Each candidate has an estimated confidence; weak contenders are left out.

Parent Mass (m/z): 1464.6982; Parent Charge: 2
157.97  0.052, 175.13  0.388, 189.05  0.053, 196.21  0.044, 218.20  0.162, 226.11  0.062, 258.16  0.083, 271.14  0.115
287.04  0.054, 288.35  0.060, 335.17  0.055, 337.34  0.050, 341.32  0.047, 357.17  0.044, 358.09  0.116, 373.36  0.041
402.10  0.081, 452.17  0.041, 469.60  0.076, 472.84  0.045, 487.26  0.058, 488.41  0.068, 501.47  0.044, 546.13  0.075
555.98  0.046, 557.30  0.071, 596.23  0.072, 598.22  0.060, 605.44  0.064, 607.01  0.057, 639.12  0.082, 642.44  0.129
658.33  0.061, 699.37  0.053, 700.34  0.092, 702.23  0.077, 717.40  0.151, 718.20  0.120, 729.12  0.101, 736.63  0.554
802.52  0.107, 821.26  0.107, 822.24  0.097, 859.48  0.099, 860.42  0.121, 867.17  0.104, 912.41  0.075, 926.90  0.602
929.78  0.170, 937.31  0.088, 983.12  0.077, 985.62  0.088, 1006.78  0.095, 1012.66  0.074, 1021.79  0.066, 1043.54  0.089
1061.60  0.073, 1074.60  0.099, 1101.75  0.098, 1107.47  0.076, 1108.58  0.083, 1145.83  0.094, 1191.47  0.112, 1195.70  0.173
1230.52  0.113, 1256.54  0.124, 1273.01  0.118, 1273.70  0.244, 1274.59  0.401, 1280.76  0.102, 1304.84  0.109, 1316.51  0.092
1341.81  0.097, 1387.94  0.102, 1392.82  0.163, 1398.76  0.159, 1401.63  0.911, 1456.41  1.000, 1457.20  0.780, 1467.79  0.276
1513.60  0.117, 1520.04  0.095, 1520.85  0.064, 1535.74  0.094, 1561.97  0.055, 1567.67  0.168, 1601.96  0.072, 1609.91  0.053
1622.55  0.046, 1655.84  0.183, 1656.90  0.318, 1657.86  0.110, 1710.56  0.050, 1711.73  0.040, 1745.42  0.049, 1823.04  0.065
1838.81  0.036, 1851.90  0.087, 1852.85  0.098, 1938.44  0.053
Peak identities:
  175.13 y1
  605.44 y5
  1273.70 y11
  926.90 y16²⁺
  288.35 b2
  717.40 b5
  1655.84 b13
  1467.79 y13-H2O
  271.14 b2-NH3
  699.37 b5-H2O
  700.34 b5-NH3
  912.41 b7-NH3
  802.52 a6
Match: MRHYEIVFMVHPDQSEQVPGMIER
Probability: 99%
Not ruled out: n/a
Residues the ladder does not order: M1-R2, H3-E5, I6-F8, M9-D13, Q14-P19, G20-E23

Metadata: The enzyme used for digestion was trypsin. Instrument: Orbitrap Fusion, HCD. Expect fragment mass errors of up to 0.5 m/z.